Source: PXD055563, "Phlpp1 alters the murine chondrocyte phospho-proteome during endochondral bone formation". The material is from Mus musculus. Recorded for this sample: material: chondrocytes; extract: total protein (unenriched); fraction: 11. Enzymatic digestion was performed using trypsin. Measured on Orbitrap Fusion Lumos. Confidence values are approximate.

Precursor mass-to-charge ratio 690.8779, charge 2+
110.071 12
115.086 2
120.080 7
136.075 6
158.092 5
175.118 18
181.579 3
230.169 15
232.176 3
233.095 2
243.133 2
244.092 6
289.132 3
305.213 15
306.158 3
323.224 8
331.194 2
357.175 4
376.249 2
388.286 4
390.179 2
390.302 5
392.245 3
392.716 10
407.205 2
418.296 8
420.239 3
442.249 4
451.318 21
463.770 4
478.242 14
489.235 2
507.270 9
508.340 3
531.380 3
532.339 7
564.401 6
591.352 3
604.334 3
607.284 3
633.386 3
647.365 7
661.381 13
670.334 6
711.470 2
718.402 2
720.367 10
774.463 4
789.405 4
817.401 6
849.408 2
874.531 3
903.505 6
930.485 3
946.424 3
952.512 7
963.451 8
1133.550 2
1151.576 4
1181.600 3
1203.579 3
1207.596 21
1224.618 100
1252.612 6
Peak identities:
- y(1)-NH3, 158.092
- y(1), 175.118
- y(2)-NH3, 289.132
- tag ion, 305.213
- y(2), 306.158
- internal NEI, 357.175
- y(3)-NH3, 390.179
- a(1), 390.302
- y(3), 407.205
- b(1), 418.296
- y(4), 478.242
- b(2), 532.339
- y(5), 607.284
- a(3), 633.386
- b(3), 661.381
- y(6), 720.367
- b(4), 774.463
- y(7), 849.408
- b(5), 903.505
- y(8)-NH3, 946.424
- y(8), 963.451
Proposed peptide: (+304.21)-LNEIEATMR (confident)
Modified residues: a TMTpro tag on the N-terminus; Formula: C52[13C]7H102N14[15N]2O19S; Theoretical neutral mass: 1379.7403 Da; Precursor mass error: +0.7 ppm; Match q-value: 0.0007; Precursor neutral mass: 1379.741 Da